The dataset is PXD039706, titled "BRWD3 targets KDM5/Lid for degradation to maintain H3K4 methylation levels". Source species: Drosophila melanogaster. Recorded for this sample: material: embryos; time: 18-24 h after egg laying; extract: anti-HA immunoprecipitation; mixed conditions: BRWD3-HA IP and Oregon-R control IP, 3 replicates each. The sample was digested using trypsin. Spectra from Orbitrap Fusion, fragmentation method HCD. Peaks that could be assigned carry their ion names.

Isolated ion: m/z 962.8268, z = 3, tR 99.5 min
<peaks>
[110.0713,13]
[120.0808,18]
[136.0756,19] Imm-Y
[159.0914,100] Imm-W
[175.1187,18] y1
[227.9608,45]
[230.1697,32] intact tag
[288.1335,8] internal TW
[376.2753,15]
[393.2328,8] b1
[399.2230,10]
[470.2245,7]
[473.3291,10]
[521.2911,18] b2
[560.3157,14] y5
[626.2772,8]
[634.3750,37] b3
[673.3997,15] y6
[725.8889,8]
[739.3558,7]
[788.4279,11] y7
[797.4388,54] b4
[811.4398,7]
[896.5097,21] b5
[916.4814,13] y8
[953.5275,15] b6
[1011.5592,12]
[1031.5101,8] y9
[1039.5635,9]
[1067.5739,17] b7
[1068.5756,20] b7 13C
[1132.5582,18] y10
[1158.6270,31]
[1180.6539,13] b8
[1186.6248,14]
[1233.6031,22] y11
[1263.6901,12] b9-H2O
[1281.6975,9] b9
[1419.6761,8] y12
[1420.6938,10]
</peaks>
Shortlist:
  (tmt)-YQLYVGNLTWWTTDQDIANSLR (very strong, 99%)
Elemental formula: C129[13C]4H197N32[15N]O39; Precursor mass error: +1.2 ppm; Backbone bonds with an ion: 18 of 21; Protein: Cleavage and polyadenylation specificity factor subunit 6 (Cpsf6, Q9VSH4); Protein's organism: Drosophila melanogaster; Measured neutral mass: 2885.459 Da